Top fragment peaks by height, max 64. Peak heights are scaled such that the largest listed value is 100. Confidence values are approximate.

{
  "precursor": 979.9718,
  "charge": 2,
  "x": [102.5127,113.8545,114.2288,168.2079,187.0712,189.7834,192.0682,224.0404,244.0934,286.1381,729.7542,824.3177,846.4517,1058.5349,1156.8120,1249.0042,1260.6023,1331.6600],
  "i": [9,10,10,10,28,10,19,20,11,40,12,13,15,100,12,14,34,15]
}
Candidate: unknown
Measured neutral mass: 1957.929 Da

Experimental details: Material from Bacillus subtilis subsp. subtilis str. 168 was analysed. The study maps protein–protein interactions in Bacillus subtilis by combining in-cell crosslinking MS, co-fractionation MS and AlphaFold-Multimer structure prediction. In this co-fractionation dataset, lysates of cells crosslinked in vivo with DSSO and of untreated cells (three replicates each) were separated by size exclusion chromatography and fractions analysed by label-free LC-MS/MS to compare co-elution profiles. Sample details: strain: 168. Protease for the digest: trypsin. Measured on Q Exactive.